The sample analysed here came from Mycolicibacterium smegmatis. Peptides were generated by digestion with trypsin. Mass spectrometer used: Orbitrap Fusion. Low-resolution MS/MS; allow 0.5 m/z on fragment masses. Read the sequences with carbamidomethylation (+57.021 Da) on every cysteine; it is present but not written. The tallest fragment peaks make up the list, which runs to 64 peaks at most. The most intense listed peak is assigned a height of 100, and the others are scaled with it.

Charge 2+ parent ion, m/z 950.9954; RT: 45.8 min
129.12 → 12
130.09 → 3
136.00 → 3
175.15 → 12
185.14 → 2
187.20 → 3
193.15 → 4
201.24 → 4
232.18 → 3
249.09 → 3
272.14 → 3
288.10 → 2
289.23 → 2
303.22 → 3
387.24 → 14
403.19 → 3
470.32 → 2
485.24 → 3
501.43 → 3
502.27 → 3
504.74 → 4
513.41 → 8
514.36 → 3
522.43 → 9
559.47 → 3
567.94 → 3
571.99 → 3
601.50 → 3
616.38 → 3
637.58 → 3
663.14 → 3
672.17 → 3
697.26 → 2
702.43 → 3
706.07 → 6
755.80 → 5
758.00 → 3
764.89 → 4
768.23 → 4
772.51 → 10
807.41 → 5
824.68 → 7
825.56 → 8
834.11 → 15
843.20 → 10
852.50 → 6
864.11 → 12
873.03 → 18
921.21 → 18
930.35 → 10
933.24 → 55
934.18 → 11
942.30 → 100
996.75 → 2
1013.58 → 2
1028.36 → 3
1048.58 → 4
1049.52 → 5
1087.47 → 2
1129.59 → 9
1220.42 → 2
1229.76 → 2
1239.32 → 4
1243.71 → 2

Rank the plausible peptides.
TDSIAAALDRDGRGDVIR
Confidence in the match: 99%

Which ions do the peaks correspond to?
y1 at 175.15; y2 at 288.10; y3 at 387.24; b5-H2O at 470.32; y4-NH3 at 485.24; y4 at 502.27; y9-H2O^2 at 513.41; y9^2 at 522.43; y7 at 772.51; y16-H2O^2 at 834.11; y16^2 at 843.20; b17^2 at 864.11; prec-H2O^2 at 942.30; b11 at 1129.59

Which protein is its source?
Glycerol kinase (glpK, I7GG85), residues 123 to 140.

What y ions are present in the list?
y1, y2, y3, y4, y7, y9 and y16.

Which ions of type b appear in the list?
b11 and b17.

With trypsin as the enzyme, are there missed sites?
Yes: after R10 and R13 (2 in all).